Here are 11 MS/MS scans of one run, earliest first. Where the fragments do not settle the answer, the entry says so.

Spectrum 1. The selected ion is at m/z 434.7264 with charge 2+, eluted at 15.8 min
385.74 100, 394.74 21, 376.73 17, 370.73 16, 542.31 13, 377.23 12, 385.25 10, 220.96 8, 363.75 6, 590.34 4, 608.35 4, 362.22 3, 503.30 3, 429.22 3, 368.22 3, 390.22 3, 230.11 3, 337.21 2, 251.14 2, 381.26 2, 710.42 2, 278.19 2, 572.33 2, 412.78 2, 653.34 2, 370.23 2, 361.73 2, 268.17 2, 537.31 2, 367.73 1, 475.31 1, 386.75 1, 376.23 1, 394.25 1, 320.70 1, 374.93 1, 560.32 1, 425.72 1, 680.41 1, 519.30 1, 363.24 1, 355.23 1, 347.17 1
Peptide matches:
1. R[Label:13C(6)]ASS[Phospho]LSR[Label:13C(6)] - tentative
2. R[Label:13C(6)]AS[Phospho]SLSR[Label:13C(6)] - doubtful
Same sequence; the site is what is uncertain.
Fragment assignments under the best match: y(2) 268.17, y(3) 381.26, y(2)-NH3 251.14, y(3)-H2O 363.24, y(5)-H3PO4 537.31, y(6)-H3PO4 608.35, b(4)-H3PO4 390.22, b(5)-H3PO4 503.30, b(6)-H3PO4 590.34, precursor-H3PO4^2+ 385.74, precursor-H2O^2+ 425.72

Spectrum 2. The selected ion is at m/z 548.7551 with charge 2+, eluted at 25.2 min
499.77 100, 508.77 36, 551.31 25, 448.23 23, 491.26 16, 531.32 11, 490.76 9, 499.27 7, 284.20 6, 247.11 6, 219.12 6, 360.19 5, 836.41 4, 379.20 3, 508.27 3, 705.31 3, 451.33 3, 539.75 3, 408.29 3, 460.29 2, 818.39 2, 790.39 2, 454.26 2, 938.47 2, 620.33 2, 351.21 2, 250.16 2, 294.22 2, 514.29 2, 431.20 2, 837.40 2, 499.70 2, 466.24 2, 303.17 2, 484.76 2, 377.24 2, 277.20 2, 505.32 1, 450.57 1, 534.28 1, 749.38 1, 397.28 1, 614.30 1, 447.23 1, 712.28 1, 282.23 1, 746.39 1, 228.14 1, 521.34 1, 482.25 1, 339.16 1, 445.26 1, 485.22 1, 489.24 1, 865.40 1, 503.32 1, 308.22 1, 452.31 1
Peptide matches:
1. R[Label:13C(6)]SES[Phospho]PC[Carbamidomethyl]LR[Label:13C(6)] - confident
PTMs: a heavy SILAC label on R1, phosphorylation on S4, carbamidomethylation on C6 and a heavy SILAC label on R8
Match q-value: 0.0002
Fragment assignments: y(2) 294.22, y(3) 454.26, y(4) 551.31, b(2) 250.16, b(3) 379.20, y(2)-NH3 277.20, y(4)-NH3 534.28, y(5)-H3PO4 620.33, y(6)-H3PO4 749.38, y(7)-H3PO4 836.41, b(4)-H3PO4 448.23, b(6)-H3PO4 705.31, b(7)-H3PO4 818.39, a(3) 351.21, precursor-H3PO4^2+ 499.77, precursor-H2O^2+ 539.75

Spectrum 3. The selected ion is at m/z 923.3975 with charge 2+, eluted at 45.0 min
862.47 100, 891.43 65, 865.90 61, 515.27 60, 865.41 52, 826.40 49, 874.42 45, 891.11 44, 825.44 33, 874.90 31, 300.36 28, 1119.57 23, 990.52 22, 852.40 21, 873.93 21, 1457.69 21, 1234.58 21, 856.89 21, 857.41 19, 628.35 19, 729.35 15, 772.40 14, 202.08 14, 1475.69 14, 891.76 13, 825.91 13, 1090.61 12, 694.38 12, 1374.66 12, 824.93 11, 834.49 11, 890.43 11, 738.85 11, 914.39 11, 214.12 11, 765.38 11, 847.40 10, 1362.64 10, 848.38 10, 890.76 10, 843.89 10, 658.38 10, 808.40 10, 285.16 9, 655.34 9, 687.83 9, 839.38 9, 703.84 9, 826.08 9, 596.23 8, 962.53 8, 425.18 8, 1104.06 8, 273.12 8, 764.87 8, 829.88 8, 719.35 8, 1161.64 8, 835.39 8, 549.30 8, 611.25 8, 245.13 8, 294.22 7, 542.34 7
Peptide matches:
1. NSATS[Phospho]ADEQPHIGNYR[Label:13C(6)] - fairly confident
2. NSAT[Phospho]SADEQPHIGNYR[Label:13C(6)] - doubtful
Same sequence; the site is what is uncertain.
PTMs: phosphorylation on S5 and a heavy SILAC label on R16
Fragment assignments under the best match: y(4) 515.27, y(5) 628.35, y(7) 862.47, y(8) 990.52, y(9) 1119.57, b(2) 202.08, b(3) 273.12, y(12)-H3PO4 1374.66, y(12)-H3PO4^2+ 687.83, a(3) 245.13, precursor-H2O^2+ 914.39, internal IGN 285.16

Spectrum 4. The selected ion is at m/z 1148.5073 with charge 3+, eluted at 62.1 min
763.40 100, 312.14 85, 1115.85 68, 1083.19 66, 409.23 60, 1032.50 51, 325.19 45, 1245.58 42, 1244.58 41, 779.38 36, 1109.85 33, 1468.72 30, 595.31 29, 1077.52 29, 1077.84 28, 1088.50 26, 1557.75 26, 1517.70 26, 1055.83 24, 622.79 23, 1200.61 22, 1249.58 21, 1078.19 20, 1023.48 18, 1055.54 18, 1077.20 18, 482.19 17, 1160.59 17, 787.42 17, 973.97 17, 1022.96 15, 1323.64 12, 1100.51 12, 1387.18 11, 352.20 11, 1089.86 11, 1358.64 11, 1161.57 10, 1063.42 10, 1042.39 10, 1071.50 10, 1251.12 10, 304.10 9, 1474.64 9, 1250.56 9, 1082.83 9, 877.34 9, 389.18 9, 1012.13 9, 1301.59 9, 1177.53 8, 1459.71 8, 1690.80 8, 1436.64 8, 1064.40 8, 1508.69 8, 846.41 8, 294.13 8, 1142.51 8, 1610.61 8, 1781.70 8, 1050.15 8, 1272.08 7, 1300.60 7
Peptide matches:
1. T[Phospho]PMYGSQTPLQDGS[Phospho]R[Label:13C(6)]TPHYGSQTPLHDGSR[Label:13C(6)] - tentative
2. T[Phospho]PMYGSQTPLQDGSR[Label:13C(6)]T[Phospho]PHYGSQTPLHDGSR[Label:13C(6)] - tentative
Same sequence; the site is what is uncertain.
Fragment assignments under the best match: y(3) 325.19, y(12) 1323.64, y(14) 1557.75, y(14)^2+ 779.38, y(22)^2+ 1249.58, y(27)^2+ 1517.70, y(27)^3+ 1012.13, y(23)-H3PO4^2+ 1251.12, y(26)-H3PO4^2+ 1387.18, y(27)-H3PO4^2+ 1468.72, y(27)-H2O^2+ 1508.69, b(3)-H3PO4 312.14, b(12)-H3PO4 1301.59, precursor-H3PO4^3+ 1115.85

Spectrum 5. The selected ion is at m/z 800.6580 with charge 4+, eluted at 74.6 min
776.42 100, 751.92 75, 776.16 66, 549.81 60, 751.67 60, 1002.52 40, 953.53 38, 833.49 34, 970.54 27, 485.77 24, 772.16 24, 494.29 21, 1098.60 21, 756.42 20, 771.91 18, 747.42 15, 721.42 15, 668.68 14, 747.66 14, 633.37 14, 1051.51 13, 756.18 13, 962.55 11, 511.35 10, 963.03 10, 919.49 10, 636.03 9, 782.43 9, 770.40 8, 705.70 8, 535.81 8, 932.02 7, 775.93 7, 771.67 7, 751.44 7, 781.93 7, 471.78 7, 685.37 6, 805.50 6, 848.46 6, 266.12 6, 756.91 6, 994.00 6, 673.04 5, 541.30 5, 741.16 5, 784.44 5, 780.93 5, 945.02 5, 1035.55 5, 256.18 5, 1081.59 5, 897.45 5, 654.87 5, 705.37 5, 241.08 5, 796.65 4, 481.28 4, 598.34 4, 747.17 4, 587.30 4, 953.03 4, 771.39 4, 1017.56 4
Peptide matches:
1. LR[Label:13C(6)]LEDSLHQPLQGS[Phospho]PTR[Label:13C(6)]PAS[Phospho]AFDR[Label:13C(6)]PAR[Label:13C(6)] - leaning
2. LR[Label:13C(6)]LEDSLHQPLQGS[Phospho]PT[Phospho]R[Label:13C(6)]PASAFDR[Label:13C(6)]PAR[Label:13C(6)] - doubtful
Same sequence; the site is what is uncertain.
Fragment assignments under the best match: y(4) 511.35, y(4)^2+ 256.18, y(13)^2+ 770.40, y(18)^2+ 1051.51, b(5) 633.37, b(7) 833.49, b(8) 970.54, b(8)^2+ 485.77, b(9) 1098.60, b(9)^2+ 549.81, b(10)^2+ 598.34, b(11)^2+ 654.87, b(13)^2+ 747.42, y(6)-NH3 756.42, y(10)-H3PO4^2+ 541.30, y(13)-H3PO4^2+ 721.42, y(16)-H3PO4^2+ 897.45, b(9)-NH3 1081.59, b(14)-H3PO4^2+ 781.93, precursor-H3PO4^4+ 776.16, internal HQ 266.12, precursor-H3PO4^4+ 13C 776.42, b(14)-H3PO4^2+ 13C 782.43

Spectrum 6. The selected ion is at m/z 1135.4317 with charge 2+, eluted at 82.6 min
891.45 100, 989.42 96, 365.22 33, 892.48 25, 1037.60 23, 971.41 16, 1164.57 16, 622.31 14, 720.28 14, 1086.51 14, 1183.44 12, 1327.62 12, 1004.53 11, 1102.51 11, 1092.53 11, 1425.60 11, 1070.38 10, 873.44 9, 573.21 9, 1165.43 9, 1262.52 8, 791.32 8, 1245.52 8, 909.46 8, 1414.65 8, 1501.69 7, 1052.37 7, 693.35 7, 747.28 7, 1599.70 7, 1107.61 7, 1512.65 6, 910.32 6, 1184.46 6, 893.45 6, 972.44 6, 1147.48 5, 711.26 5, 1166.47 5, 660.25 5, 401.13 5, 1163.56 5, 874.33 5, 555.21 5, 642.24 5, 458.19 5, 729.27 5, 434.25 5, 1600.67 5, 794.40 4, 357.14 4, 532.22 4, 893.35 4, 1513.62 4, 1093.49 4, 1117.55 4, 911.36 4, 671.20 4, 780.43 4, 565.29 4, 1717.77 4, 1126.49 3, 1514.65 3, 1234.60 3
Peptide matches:
1. TAS[Phospho]DTDSSYC[Carbamidomethyl]IPTAGMS[Phospho]PSR[Label:13C(6)] - tentative
2. T[Phospho]ASDTDSSYC[Carbamidomethyl]IPTAGMS[Phospho]PSR[Label:13C(6)] - doubtful
3. TASDT[Phospho]DSSYC[Carbamidomethyl]IPTAGMS[Phospho]PSR[Label:13C(6)] - doubtful
Same sequence; the site is what is uncertain.
Fragment assignments under the best match: y(3) 365.22, y(4) 532.22, y(6) 720.28, y(7) 791.32, y(9) 989.42, y(10) 1102.51, y(11) 1262.52, y(12) 1425.60, y(13) 1512.65, b(6) 671.20, y(4)-H3PO4 434.25, y(5)-H3PO4 565.29, y(6)-H3PO4 622.31, y(7)-H3PO4 693.35, y(8)-H3PO4 794.40, y(9)-H3PO4 891.45, y(9)-H2O 971.41, y(10)-H3PO4 1004.53, y(11)-H3PO4 1164.57, y(11)-NH3 1245.52, y(12)-H3PO4 1327.62, y(13)-H3PO4 1414.65, y(14)-H3PO4 1501.69, y(16)-H3PO4 1717.77, b(4)-H3PO4 357.14, b(5)-H3PO4 458.19, b(6)-H3PO4 573.21, b(7)-H3PO4 660.25, b(8)-H3PO4 747.28, b(10)-H3PO4 1070.38, b(11)-H3PO4 1183.44

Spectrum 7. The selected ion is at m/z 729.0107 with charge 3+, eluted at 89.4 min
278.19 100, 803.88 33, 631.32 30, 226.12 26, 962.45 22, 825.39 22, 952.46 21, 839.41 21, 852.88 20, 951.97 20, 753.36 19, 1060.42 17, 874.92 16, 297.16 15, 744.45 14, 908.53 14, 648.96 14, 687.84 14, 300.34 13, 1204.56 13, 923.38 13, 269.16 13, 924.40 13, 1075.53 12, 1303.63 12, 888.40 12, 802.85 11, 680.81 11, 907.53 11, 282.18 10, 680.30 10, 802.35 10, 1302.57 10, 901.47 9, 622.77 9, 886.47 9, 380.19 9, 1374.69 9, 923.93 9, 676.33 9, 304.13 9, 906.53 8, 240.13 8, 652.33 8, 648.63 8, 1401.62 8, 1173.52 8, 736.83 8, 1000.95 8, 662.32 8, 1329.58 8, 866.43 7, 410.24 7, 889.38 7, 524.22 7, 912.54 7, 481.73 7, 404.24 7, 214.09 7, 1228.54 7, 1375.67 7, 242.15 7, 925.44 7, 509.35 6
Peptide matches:
1. ALGPAATMAVELHYEEGS[Phospho]PR[Label:13C(6)] - confident
PTMs: phosphorylation on S18 and a heavy SILAC label on R20
Fragment assignments: y(2) 278.19, y(7) 923.38, y(8) 1060.42, y(9) 1173.52, y(10) 1302.57, y(11) 1401.62, y(12)^2+ 736.83, y(13)^2+ 802.35, y(14)^2+ 852.88, y(15)^2+ 888.40, y(16)^2+ 923.93, y(18)^2+ 1000.95, b(3) 242.15, b(5) 410.24, y(4)-H3PO4 404.24, y(6)-H3PO4 662.32, y(7)-H3PO4 825.39, y(8)-H3PO4 962.45, y(8)-H3PO4^2+ 481.73, y(9)-H3PO4 1075.53, y(10)-H3PO4 1204.56, y(11)-H3PO4 1303.63, y(11)-H3PO4^2+ 652.33, y(12)-H3PO4 1374.69, y(12)-H3PO4^2+ 687.84, y(13)-H3PO4^2+ 753.36, y(14)-H3PO4^2+ 803.88, y(15)-H3PO4^2+ 839.41, y(16)-H3PO4^2+ 874.92, y(18)-H3PO4^2+ 951.97, internal GPA 226.12, internal PAA 240.13, internal GPAA 297.16, internal ATM 304.13, internal ELH 380.19, y(13)^2+ 13C 802.85

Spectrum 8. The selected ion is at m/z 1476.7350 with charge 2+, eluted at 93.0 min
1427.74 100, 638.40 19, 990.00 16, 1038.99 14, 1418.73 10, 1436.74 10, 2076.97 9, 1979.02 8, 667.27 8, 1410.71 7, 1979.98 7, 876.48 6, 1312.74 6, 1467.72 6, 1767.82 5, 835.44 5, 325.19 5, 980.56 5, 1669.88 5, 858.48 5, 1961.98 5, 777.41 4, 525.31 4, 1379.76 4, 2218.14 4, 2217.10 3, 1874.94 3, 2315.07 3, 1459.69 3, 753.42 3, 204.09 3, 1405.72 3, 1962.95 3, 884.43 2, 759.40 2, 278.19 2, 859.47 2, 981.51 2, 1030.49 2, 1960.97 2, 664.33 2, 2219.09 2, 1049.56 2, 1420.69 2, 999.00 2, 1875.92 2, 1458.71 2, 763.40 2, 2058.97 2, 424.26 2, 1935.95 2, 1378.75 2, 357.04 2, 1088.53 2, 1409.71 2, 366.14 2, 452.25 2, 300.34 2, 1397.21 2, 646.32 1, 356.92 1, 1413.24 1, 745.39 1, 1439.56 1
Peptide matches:
1. YLTASQLVPPDNQDTR[Label:13C(6)]S[Phospho]NLDITVGSR[Label:13C(6)] - fairly confident
2. YLTASQLVPPDNQDT[Phospho]R[Label:13C(6)]SNLDITVGSR[Label:13C(6)] - doubtful
Same sequence; the site is what is uncertain.
PTMs: a heavy SILAC label on R16, phosphorylation on S17 and a heavy SILAC label on R26
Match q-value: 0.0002
Fragment assignments under the best match: y(3) 325.19, y(4) 424.26, y(5) 525.31, y(6) 638.40, y(7) 753.42, y(9) 980.56, y(12) 1410.71, y(15)^2+ 884.43, y(18) 2076.97, y(18)^2+ 1038.99, y(19)^2+ 1088.53, b(6) 664.33, b(7) 777.41, b(8) 876.48, b(20) 2315.07, y(10)-H3PO4 1049.56, y(12)-H3PO4 1312.74, y(15)-H3PO4 1669.88, y(15)-H3PO4^2+ 835.44, y(18)-H3PO4 1979.02, y(18)-H2O 2058.97, y(18)-H3PO4^2+ 990.00, y(18)-NH3^2+ 1030.49, b(6)-H2O 646.32, b(7)-H2O 759.40, b(8)-H2O 858.48, b(8)-NH3 859.47, b(13)-H2O 1409.71, b(17)-H3PO4 1874.94, b(20)-H3PO4 2217.10, precursor-H2O^2+ 1467.72, internal PPDNQD 667.27

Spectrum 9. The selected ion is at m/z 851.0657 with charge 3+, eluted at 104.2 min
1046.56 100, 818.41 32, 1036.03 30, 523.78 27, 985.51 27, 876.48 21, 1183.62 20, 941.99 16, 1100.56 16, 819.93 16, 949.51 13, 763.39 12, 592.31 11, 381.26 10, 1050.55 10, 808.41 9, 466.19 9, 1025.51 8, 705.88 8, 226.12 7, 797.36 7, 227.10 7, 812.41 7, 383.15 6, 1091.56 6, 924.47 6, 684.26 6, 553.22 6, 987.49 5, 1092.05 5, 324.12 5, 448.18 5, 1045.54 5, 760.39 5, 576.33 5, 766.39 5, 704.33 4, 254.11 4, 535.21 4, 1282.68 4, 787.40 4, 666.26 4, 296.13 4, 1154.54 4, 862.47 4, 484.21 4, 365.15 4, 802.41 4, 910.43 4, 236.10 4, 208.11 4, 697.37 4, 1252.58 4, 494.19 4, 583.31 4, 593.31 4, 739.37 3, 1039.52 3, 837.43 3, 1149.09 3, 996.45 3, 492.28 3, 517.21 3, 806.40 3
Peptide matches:
1. SS[Phospho]PETSMLLDQVHPPINEDSLR[Label:13C(6)] - leaning
2. S[Phospho]SPETSMLLDQVHPPINEDSLR[Label:13C(6)] - doubtful
Same sequence; the site is what is uncertain.
Fragment assignments under the best match: y(3) 381.26, y(6) 739.37, y(8) 949.51, y(9) 1046.56, y(9)^2+ 523.78, y(10) 1183.62, y(10)^2+ 592.31, y(11) 1282.68, y(12)^2+ 705.88, y(13)^2+ 763.39, y(14)^2+ 819.93, y(15)^2+ 876.48, y(16)^2+ 941.99, y(17)^2+ 985.51, y(18)^2+ 1036.03, y(19)^2+ 1100.56, y(20)^2+ 1149.09, y(20)^3+ 766.39, y(10)-H2O^2+ 583.31, y(12)-NH3^2+ 697.37, y(19)-NH3^2+ 1092.05, b(3)-H3PO4 254.11, b(4)-H3PO4 383.15, b(5)-H3PO4 484.21, b(13)-H3PO4^2+ 704.33, precursor-H3PO4^3+ 818.41, internal PE 227.10

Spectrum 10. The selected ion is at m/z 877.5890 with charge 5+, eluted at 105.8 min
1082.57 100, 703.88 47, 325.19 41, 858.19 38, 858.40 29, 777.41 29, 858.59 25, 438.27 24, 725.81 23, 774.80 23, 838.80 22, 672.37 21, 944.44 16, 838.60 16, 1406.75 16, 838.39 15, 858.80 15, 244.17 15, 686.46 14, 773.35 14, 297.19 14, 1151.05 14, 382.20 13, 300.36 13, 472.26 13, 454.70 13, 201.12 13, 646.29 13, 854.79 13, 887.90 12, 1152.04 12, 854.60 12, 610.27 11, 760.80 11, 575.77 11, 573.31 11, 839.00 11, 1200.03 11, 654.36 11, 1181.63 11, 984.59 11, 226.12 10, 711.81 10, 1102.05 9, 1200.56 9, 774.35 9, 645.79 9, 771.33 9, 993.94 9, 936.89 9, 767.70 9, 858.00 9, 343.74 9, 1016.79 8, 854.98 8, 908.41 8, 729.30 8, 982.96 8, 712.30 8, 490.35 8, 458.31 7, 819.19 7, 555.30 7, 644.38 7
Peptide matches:
1. DREGPTDHLES[Phospho]AC[Carbamidomethyl]PLNLPLQNNHTAADMYLS[Phospho]PVRS[Phospho]PK - leaning
2. DREGPTDHLES[Phospho]AC[Carbamidomethyl]PLNLPLQNNHTAADMY[Phospho]LSPVRS[Phospho]PK - doubtful
3. DREGPTDHLES[Phospho]AC[Carbamidomethyl]PLNLPLQNNHT[Phospho]AADMYLSPVRS[Phospho]PK - doubtful
Same sequence; the site is what is uncertain.
Fragment assignments under the best match: y(2) 244.17, y(6)^2+ 382.20, y(20)^2+ 1200.03, b(7) 771.33, b(8) 908.41, b(8)^2+ 454.70, b(10)^2+ 575.77, b(13)^2+ 774.80, b(16)^2+ 936.89, y(20)-H3PO4^2+ 1151.05, b(11)-H3PO4^2+ 610.27, b(12)-H3PO4^2+ 645.79, b(13)-H3PO4^2+ 725.81, b(14)-H3PO4^2+ 774.35, b(16)-H3PO4^2+ 887.90, b(17)-H3PO4^2+ 944.44, precursor-H3PO4^5+ 858.00, internal PLN 325.19, internal PLNL 438.27, b(12)-H3PO4^2+ 13C 646.29, precursor-H3PO4^5+ 13C 858.19, precursor-H3PO4^5+ 13C2 858.40, precursor-H3PO4^5+ 13C3 858.59

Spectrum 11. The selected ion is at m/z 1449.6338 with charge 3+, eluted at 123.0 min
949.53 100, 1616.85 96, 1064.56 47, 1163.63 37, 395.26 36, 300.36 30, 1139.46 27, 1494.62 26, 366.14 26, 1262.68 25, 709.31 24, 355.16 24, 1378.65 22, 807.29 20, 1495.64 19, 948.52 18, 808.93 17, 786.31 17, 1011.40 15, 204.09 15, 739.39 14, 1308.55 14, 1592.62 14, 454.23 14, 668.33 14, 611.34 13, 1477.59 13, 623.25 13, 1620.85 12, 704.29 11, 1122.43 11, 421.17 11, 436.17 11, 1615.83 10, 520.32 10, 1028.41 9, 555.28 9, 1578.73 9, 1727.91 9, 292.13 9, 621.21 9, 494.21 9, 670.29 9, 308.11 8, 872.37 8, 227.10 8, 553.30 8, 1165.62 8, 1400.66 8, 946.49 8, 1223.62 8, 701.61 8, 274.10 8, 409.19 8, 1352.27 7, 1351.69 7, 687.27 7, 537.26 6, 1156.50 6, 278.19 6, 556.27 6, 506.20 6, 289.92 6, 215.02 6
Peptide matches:
1. MAYQEYPNS[Phospho]QNWPEDTNFC[Carbamidomethyl]FQPEQVVDPIQTDPFK[Label:2H(4)] - fairly confident
PTMs: phosphorylation on S9, carbamidomethylation on C19 and a SILAC label on K35
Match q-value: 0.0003
Fragment assignments: y(3) 395.26, y(5) 611.34, y(6) 739.39, y(8) 949.53, y(9) 1064.56, y(10) 1163.63, y(11) 1262.68, y(14) 1616.85, y(14)^2+ 808.93, y(16)^2+ 946.49, b(4) 494.21, b(5) 623.25, b(6) 786.31, b(11)-H3PO4 1308.55, b(12)-H3PO4 1494.62, internal PE 227.10, internal YQ 292.13, internal FC[Carbamidomethyl] 308.11, internal QPE 355.16, internal YQE 421.17, internal C[Carbamidomethyl]FQ 436.17, internal PEQV 454.23, internal PEQVV 553.30, internal PIQTD 555.28, internal PEQVVD 668.33, internal PEDTNF 704.29, internal PNS[Phospho]QNW 807.29

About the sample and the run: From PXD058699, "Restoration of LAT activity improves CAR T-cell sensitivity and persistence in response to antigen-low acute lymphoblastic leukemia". The specimen is from Homo sapiens. Recorded for this sample: strain: Jurkat (CD22BBz CAR clone) co-incubated with NALM6; material: cells; time: 15 min co-incubation; extract: phosphopeptides (TiO2 and Fe-NTA enrichment); fraction: high pH fraction 11. The digestion used trypsin. Acquired on Q Exactive HF-X with HCD.